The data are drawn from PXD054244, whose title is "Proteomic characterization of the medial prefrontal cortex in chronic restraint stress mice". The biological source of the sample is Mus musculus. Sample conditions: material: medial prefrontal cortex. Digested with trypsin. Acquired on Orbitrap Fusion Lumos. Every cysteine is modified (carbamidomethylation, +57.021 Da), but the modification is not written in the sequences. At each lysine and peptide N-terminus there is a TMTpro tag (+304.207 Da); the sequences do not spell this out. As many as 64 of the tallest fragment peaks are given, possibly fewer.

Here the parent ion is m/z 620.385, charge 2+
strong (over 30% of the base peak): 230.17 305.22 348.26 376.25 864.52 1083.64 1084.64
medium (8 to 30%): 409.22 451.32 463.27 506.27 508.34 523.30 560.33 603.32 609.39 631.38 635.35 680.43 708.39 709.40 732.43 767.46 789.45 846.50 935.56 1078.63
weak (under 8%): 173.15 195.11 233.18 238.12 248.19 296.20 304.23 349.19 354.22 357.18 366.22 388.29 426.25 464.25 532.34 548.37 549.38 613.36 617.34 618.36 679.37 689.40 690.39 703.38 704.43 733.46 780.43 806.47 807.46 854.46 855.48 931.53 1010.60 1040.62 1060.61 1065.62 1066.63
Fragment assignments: 305.22 tag ion | 348.26 a1 | 357.18 internal PSAT | 376.25 b1 | 451.32 y1 | 508.34 y2 | 532.34 a3 | 609.39 y3 | 613.36 b4-H2O | 631.38 b4 | 680.43 y4 | 704.43 a5 | 732.43 b5 | 767.46 y5 | 789.45 b6 | 846.50 y6-H2O | 864.52 y6
First choice: APSATGK, near certain, 99%
Explained intensity: 52%
Protein match: MAP kinase-activating death domain protein (Madd, Q80U28)
Taxon: Mus musculus
Residues whose order the peaks leave open: none